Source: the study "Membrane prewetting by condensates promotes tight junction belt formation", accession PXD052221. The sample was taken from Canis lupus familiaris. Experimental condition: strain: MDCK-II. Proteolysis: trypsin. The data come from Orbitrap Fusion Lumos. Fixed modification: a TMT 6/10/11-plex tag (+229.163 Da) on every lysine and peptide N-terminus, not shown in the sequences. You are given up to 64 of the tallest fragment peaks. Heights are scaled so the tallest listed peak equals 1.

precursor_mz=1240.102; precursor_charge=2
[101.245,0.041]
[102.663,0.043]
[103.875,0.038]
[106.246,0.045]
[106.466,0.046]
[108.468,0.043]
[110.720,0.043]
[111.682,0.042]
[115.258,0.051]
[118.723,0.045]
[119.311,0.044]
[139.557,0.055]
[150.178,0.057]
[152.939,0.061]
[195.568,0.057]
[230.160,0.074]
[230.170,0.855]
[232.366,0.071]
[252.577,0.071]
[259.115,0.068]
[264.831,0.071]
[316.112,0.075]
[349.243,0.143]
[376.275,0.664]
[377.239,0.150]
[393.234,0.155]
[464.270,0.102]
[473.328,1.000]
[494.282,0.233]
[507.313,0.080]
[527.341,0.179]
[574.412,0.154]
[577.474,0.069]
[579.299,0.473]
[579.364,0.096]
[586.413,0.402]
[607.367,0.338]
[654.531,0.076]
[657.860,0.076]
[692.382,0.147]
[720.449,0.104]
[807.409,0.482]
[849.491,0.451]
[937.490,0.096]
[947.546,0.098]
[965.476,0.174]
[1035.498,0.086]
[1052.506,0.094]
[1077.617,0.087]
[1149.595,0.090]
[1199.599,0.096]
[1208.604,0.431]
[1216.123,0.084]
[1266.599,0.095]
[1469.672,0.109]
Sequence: FSDLDSASVDSDM(ox)YDLPK
Certainty: near certain, 99%
Modifications: oxidation on M13
Elemental formula: C102[13C]8H169N21[15N]2O39S
Monoisotopic mass: 2478.1878 Da
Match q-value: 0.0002
Protein: Emerin (EMD, A0A8P0TKG1)
Residues: 181-198
Organism: Canis lupus
Measured neutral mass: 2478.189 Da
Stretches of unproven order: S6-A7, V9-D10, S11-D15
Matched peaks: 473.328 [y2] | 230.170 [intact tag] | 376.275 [y1] | 807.409 [b5] | 579.299 [b3] | 586.413 [y3] | 965.476 [b7] | 377.239 [b1] | 692.382 [b4] | 349.243 [a1] | 464.270 [b2] | 947.546 [y6-CH4SO] | 1266.599 [b10] | 1052.506 [b8] | 1149.595 [y8-CH4SO]